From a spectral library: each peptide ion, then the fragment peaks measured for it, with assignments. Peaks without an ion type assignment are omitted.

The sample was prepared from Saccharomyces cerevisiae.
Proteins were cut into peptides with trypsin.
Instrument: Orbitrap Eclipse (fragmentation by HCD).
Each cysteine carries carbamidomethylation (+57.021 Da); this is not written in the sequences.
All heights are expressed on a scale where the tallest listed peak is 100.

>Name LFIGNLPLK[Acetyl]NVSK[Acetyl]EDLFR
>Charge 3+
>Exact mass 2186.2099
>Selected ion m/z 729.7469
# mass/charge	abundance (%)	annotation
171.11	3	int(IG)
172.07	3	int(GN)
175.12	8	y1
183.15	5	int(LP-CO)
211.14	3	int(LP)
233.17	35	a2
240.13	4	int(SK[Acetyl]-H2O)
257.16	2	int(K[Acetyl]N-CO)
258.15	4	int(SK[Acetyl])
261.16	30	b2
284.20	3	int(LK[Acetyl])
285.16	22	int(K[Acetyl]N)
322.19	7	y2
374.25	3	b3
381.25	16	int(PLK[Acetyl])
382.21	2	int(GNLP)
384.23	3	int(K[Acetyl]NV)
398.24	8	int(LK[Acetyl]N)
432.23	4	int(FIGN)
435.27	14	y3
468.74	2	y7^2
494.34	2	int(LPLK[Acetyl])
495.29	17	int(PLK[Acetyl]N)
517.32	3	a5
528.28	11	b5-NH3
545.31	9	b5
550.30	14	y4
594.36	8	int(PLK[Acetyl]NV)
630.40	4	a6
641.37	9	b6-NH3
658.39	15	b6
660.35	3	y10^2
661.33	2	y5-H2O
679.34	23	y5
755.45	3	b7
756.91	8	y12-NH3^2
765.42	17	y12^2
765.92	20	y12^2 isotope
821.96	3	y13^2
822.46	4	y13^2 isotope
849.45	26	y6
868.53	5	b8
918.47	3	y7-H2O
936.48	100	y7
1035.55	19	y8
1038.64	3	b9
1131.59	2	y9-H2O
1132.57	6	y9-NH3
1149.59	37	y9
1152.68	3	b10
1302.68	4	y10-NH3
1319.70	13	y10
1432.78	2	y11
1433.79	3	y11 isotope
1512.82	3	y12-NH3
1529.84	11	y12
1530.84	13	y12 isotope
//
Estimated confidence: strong